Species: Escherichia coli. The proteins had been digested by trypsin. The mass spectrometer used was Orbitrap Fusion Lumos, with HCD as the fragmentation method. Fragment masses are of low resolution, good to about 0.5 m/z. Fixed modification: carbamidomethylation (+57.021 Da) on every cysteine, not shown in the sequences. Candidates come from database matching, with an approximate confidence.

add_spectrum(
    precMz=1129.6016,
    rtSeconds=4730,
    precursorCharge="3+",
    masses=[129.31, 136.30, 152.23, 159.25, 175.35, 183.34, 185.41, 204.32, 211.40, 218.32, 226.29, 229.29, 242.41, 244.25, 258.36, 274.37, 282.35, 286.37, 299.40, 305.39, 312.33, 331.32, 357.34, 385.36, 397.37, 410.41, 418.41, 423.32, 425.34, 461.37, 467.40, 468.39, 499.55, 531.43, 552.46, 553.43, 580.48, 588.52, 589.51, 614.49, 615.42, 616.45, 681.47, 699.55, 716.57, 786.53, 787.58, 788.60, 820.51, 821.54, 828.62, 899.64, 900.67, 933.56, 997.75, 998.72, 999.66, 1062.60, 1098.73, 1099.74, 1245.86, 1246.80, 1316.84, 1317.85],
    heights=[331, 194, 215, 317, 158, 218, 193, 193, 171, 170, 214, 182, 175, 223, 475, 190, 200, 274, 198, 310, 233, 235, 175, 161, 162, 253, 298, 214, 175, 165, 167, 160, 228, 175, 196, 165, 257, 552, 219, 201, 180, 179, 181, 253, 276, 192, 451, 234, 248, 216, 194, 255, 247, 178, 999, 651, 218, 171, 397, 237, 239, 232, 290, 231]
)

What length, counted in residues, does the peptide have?
Peptide length = 32 residues.

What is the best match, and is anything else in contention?
WVDKSGLLDTLQNNGVGCIAFTPLAQGLLTGK
Estimated confidence: very high
Alternative assignments: none close

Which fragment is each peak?
129.31: y1-H2O, 159.25: immonium W, 204.32: y2, 258.36: a2, 286.37: b2, 305.39: y3, 418.41: y4, 499.55: y10^2+, 531.43: y5, 588.52: y6, 589.51: y6 13C, 699.55: y7-NH3, 716.57: y7, 786.53: b7, 787.58: y8, 788.60: y8 13C, 899.64: b8, 900.67: y9, 997.75: y10, 998.72: y10 13C, 1098.73: y11, 1099.74: y11 13C, 1245.86: y12, 1246.80: y12 13C, 1316.84: y13, 1317.85: y13 13C

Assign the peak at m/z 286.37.
m/z 286.37 represents b2, namely the first 2 residues (WV), charge 1+.

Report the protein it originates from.
L-glyceraldehyde 3-phosphate reductase (gpr, Q8X529), residues 202 to 233.

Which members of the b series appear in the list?
b2, b7 and b8.